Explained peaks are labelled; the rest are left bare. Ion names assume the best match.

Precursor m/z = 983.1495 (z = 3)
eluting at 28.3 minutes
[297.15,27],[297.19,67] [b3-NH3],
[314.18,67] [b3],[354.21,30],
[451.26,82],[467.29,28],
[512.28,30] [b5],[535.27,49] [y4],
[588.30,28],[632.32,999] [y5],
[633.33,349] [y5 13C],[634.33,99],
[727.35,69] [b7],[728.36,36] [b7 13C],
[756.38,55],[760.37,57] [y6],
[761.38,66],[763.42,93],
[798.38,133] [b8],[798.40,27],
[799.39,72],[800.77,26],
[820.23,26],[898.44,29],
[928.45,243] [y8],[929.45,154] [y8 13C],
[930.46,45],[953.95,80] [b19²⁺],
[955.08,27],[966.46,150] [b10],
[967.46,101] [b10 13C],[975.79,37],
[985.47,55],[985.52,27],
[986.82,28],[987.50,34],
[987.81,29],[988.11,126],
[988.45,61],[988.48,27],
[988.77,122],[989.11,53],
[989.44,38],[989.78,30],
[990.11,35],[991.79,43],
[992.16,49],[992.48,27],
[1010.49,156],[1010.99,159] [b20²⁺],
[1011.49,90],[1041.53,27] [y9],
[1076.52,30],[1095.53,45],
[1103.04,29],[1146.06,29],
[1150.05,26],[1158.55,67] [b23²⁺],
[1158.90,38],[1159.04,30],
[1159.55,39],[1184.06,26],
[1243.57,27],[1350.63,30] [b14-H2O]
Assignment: GQQPTSQAPAPAFSGQPQQLPAQPPQQY, 90%
Modified residues: none
Calculated monoisotopic mass: 2946.4260 Da
Error: +0.2 ppm
Explained intensity: 57%
Cleavages seen: 10 of 27
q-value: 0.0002
Protein: Protein TFG (TFG, Q92734)
Observed mass: 2946.427 Da

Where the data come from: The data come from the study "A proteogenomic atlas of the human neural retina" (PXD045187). Species of origin: Homo sapiens. Retina homogenised, reduced/alkylated, in-solution digestion with trypsin, chymotrypsin or LysC+AspN; Evosep One C18 (30 samples/day), timsTOF Pro 2, positive mode dda-PASEF. Recorded for this sample: material: neural retina; clinical group: healthy (no visual impairment). Proteolysis: chymotrypsin. The experiment used timsTOF Pro 2 as its mass spectrometer. MS2 resolution: low (0.5 m/z tolerance).